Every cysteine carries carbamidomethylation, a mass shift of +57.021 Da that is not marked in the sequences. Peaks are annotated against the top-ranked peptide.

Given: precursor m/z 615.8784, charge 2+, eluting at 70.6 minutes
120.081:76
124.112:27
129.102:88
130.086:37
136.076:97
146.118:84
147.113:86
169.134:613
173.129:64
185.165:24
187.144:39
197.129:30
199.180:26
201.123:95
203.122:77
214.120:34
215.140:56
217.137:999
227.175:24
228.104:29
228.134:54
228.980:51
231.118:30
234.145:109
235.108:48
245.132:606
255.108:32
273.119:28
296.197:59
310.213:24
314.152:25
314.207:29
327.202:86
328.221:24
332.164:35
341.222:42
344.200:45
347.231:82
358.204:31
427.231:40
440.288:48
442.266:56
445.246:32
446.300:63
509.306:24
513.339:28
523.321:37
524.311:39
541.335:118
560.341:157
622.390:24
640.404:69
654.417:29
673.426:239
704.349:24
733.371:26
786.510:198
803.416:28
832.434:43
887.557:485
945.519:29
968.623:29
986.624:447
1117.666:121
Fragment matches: 217.137 (a2), 245.132 (b2), 887.557 (y8), 986.624 (y9), 673.426 (y6), 786.510 (y7), 560.341 (y5), 1117.666 (y10), 234.145 (y2), 201.123 (int(VT)), 129.102 (y1-H2O), 147.113 (y1), 327.202 (int(LNV)), 347.231 (y3), 203.122 (int(MV-CO)), 173.129 (int(VT-CO)), 446.300 (y4), 296.197 (int(VTL-H2O)), 442.266 (int(TLLN)), 215.140 (int(TL)), 228.134 (int(LN)), 440.288 (int(LLNV)), 344.200 (b3), 341.222 (int(LLN)), 187.144 (int(TL-CO)), 130.086 (y1-NH3), 332.164 (int(MVT)), 214.120 (int(NV)), 445.246 (b4), 231.118 (int(MV)), 197.129 (int(TL-H2O)), 314.207 (int(VTL)), 968.623 (y9-H2O), 199.180 (int(LL-CO)), 314.152 (int(MVT-H2O)), 310.213 (int(TLL-H2O)), 227.175 (int(LL)), 328.221 (int(TLL))
Call: IMVTLLNVLSK [high]
Explained intensity: 74% | Cleavages seen: 10 of 10 | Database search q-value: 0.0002 | Precursor neutral mass: 1229.742 Da

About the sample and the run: Sample details: organism: Metallosphaera javensis; material: whole cells; treatment: none (host monoculture). Proteolytic enzyme: trypsin. Instrument: Orbitrap Exploris 480; fragmentation: HCD.